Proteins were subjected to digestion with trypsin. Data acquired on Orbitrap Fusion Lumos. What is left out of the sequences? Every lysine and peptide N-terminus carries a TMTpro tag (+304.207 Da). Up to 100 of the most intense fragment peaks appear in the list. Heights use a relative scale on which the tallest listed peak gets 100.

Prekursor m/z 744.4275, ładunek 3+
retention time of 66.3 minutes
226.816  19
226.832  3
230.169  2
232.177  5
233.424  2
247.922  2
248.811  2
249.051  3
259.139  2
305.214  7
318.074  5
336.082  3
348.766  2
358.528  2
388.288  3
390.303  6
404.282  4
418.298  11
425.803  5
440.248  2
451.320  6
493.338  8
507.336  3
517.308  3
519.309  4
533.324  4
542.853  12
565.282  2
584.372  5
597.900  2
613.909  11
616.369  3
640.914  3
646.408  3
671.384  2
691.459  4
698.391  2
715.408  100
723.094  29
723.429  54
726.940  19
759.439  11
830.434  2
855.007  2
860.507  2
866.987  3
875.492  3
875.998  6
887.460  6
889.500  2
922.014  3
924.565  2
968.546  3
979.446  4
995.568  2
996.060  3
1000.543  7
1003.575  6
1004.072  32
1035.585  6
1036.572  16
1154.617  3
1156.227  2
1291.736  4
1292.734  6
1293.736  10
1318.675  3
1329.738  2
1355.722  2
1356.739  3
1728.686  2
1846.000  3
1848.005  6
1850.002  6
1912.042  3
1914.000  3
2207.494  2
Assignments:
* 259.139 = y2-NH3
* 305.214 = tag ion
* 390.303 = a1
* 418.298 = b1
* 425.803 = b2²⁺
* 440.248 = int(PTGAL)
* 507.336 = b3²⁺
* 517.308 = y5
* 542.853 = b4²⁺
* 565.282 = y11-H2O²⁺
* 616.369 = b5²⁺
* 715.408 = y7
* 723.094 = precursor-CH4SO³⁺
* 723.429 = precursor-CH4SO³⁺ M+1
* 830.434 = y8
* 887.460 = y9
* 922.014 = b12²⁺
* 1000.543 = y10
* 1154.617 = y12-CH4SO
Peptide matches: {"IKYAM(+15.99)IGDPTGALTR": 0.99}
PTMs: oxidation on M5; Elemental formula: C87[13C]14H169N21[15N]4O28S; Intensity explained: 48%; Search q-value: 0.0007